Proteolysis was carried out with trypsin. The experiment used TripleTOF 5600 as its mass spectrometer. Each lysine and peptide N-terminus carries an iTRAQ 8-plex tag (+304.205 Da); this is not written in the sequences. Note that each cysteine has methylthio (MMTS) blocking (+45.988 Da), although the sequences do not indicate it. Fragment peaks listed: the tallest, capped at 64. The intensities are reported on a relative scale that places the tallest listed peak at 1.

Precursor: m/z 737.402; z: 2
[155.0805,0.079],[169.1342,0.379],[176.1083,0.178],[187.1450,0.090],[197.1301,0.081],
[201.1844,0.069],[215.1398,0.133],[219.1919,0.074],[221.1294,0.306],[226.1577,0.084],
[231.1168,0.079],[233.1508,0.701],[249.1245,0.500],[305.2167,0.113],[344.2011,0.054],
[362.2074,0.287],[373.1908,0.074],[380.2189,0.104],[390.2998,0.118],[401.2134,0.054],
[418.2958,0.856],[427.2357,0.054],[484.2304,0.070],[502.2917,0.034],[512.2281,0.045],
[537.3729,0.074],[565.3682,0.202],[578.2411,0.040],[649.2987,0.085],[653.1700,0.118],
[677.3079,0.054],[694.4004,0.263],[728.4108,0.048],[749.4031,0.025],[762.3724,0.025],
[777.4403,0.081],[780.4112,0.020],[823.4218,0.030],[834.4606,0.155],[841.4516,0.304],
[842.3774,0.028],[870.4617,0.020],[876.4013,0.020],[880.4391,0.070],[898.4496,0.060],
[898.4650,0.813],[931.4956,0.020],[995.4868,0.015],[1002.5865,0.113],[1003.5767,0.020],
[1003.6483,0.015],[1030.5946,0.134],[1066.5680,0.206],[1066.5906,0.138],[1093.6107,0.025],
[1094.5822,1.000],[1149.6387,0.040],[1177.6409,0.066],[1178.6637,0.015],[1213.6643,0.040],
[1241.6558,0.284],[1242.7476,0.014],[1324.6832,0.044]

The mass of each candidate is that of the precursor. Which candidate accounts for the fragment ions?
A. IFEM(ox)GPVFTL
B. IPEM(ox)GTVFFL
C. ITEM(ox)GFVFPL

A.

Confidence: 99%
Marked peaks: 1094.5822 -> b7, 418.2958 -> b1, 898.4650 -> b5, 233.1508 -> y2, 249.1245 -> internal FT, 169.1342 -> internal PV-CO, 221.1294 -> internal FT-CO, 841.4516 -> b4, 362.2074 -> y3-H2O, 1241.6558 -> b8, 694.4004 -> b3, 565.3682 -> b2, 1066.5906 -> a7, 1030.5946 -> b7-CH4SO, 215.1398 -> y2-H2O, 390.2998 -> a1, 380.2189 -> y3, 197.1301 -> internal PV, 155.0805 -> internal GP, 537.3729 -> a2, 880.4391 -> b5-H2O, 728.4108 -> precursor-H2O++, 1324.6832 -> b9-H2O, 1213.6643 -> a8, 823.4218 -> b4-H2O, 762.3724 -> y7-H2O, 780.4112 -> y7